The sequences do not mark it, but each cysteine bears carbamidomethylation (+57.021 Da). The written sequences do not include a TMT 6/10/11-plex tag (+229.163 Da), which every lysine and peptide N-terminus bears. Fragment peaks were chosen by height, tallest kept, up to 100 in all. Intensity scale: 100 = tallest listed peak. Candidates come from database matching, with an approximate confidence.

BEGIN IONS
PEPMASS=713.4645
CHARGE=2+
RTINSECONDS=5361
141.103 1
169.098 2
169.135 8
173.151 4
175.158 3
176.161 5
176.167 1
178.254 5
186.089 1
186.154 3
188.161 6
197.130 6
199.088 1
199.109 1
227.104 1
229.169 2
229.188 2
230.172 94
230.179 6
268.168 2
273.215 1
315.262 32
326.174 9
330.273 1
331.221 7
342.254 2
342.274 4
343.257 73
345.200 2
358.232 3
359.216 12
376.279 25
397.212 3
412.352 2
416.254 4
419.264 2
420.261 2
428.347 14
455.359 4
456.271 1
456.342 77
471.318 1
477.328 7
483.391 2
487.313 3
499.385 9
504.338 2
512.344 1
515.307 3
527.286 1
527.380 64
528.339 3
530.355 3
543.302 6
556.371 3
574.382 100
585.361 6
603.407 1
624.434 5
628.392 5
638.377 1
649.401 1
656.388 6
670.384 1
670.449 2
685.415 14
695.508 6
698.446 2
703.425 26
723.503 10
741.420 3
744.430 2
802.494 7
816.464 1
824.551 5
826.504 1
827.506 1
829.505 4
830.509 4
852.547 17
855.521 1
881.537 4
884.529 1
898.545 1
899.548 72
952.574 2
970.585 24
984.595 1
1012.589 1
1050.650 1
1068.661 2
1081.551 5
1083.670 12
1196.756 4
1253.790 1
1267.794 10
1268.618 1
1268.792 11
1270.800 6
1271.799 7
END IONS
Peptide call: LLAPVEPTK
ID confidence: confident, 99%
Other candidates: n/a
Modified residues: only the fixed ones
Elemental formula: C61[13C]8H118N12[15N]2O17
Monoisotopic mass: 1424.9008 Da
Precursor error: +9.5 ppm
Explained intensity: 78%
Taxon: Desulfitobacterium hafniense
Fragment assignments:
574.38: y3
230.17: whole tag
456.34: b2
343.26: b1
899.55: y6
527.38: b3
315.26: a1
703.43: y4
376.28: y1
970.59: y7
852.55: b6
685.42: y4-H2O
428.35: a2
1083.67: y8
723.50: b5
326.17: internal-PVE
499.39: a3
169.14: internal-PV-CO
477.33: y2
802.49: y5
197.13: internal-PV
695.51: a5
624.43: b4
824.55: a6
881.54: y6-H2O
556.37: y3-H2O
397.21: internal-APVE
952.57: y7-H2O
268.17: internal-APV
169.10: internal-AP
199.11: internal-PT
227.10: internal-EP
141.10: internal-AP-CO
1050.65: b8

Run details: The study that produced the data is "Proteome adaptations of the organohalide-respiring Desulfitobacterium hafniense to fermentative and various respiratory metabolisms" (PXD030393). Organism(s): Desulfitobacterium hafniense DCB-2. Sample conditions: strain: DCB-2; material: cells; extract: OFF-Gel peptide fraction; fraction: 06. The digest was prepared with trypsin. Measured on Orbitrap Fusion Lumos (HCD).